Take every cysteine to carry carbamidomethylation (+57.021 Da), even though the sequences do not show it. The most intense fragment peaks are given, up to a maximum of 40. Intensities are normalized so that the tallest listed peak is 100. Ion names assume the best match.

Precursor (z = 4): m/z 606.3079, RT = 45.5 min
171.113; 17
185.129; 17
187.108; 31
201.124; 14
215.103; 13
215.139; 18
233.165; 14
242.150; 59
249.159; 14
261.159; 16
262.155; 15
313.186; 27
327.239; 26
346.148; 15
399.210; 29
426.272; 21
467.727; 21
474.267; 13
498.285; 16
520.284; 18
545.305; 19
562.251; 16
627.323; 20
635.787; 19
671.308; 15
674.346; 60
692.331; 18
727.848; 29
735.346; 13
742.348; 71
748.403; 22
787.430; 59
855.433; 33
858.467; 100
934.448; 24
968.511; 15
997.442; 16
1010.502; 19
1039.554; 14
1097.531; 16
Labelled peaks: 262.16 y2 +SR, 399.21 y3 +H, 498.29 y4 +V, 627.32 y5 +E, 742.35 y6 +D, 855.43 y7 +I, 968.51 y8 +L, 1039.55 y9 +A, 520.28 y9^2+, 562.25 b9^2+, 635.79 b10^2+ +F, 692.33 b11^2+ +L, 727.85 b12^2+ +A, 215.14 a2
Proposed peptide: IEQHKNDEEFLALIDEVHSR
Confidence in the match: 99%
Modifications: none | Molecular formula: C105H164N30O36 | Precursor error: +4.1 ppm | Stretches of unproven order: I1-E9, S19-R20
Further peaks fit a co-eluting peptide: LGAIAIEAAVER (2+), giving 171.11 b2, 242.15 b3, 426.27 b5, 474.27 y4, 545.31 y5, 674.35 y6, 787.43 y7, 858.47 y8

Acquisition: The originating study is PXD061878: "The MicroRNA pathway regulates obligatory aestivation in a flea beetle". The sample originates from Psylliodes chrysocephalus. Sample conditions: material: whole body, adult females (pool of 4). Enzymatic digestion was performed using trypsin. Precursors were fragmented using HCD; instrument: Q Exactive.